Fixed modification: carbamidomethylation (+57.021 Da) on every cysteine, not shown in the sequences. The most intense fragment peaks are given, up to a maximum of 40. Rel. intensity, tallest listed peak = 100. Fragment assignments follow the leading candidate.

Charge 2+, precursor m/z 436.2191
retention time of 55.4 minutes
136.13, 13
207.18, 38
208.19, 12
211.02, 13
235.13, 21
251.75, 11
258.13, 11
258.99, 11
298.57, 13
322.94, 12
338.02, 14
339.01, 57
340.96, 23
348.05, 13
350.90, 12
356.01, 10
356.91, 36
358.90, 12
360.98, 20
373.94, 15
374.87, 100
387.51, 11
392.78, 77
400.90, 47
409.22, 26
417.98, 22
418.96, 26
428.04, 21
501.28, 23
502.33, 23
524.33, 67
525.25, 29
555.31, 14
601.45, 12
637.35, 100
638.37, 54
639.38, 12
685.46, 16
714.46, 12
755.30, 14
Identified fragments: 501.28 (y5), 258.13 (b3 or y3), 685.46 (y7 or b7)
Candidate sequences:
- EGALGWAPA 45%
- AYIDSFR 15%
Measured neutral mass: 870.424 Da

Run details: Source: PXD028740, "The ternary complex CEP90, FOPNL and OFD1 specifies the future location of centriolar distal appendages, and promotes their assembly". The origin of the sample is Homo sapiens. Sample details: strain: HEK293 Flp-In T-REx; material: centrosome-nucleus complexes; extract: streptavidin pull-down (BioID). The digesting enzyme was trypsin. Which instrument and fragmentation? Orbitrap Fusion and CID. MS2 resolution: low (0.5 m/z tolerance).